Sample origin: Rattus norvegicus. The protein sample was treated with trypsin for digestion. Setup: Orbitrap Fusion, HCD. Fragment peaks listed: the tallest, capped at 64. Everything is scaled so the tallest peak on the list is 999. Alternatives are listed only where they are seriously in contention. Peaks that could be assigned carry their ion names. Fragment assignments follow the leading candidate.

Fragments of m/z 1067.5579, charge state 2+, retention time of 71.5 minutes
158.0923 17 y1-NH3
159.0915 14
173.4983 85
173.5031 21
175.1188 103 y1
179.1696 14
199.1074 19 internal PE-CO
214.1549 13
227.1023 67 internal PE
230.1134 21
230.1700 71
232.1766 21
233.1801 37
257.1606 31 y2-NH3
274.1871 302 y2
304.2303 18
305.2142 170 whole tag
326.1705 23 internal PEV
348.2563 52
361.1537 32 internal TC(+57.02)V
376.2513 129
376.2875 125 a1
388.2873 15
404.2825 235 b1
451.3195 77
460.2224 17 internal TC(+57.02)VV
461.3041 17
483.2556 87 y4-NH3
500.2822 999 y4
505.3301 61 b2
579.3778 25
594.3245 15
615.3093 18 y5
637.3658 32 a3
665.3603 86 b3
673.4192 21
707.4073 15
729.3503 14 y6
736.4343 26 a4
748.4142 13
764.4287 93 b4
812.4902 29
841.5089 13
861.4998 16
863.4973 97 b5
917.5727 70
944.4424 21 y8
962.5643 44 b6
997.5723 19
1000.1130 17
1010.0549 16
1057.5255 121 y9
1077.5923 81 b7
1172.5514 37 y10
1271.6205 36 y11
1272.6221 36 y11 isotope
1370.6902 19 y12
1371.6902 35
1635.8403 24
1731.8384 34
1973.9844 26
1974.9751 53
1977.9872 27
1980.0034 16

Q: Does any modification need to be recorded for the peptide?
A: Yes, modified as follows: a TMTpro tag on the N-terminus and carbamidomethylation on C3.

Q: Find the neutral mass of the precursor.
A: 2133.101 Da, i.e. (m/z − 1.00728) × 2.

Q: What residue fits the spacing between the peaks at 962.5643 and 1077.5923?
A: Spacing 115.0280 -> aspartate (D), residue mass 115.0269.

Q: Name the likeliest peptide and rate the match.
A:
1. (+304.21)-VTC(+57.02)VVVDISQNDPEVR [0.99]

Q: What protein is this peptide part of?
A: Ig gamma-2A chain C region (Igg-2a, P20760), residues 134 to 149 (not unique: other genes encoding it, 3).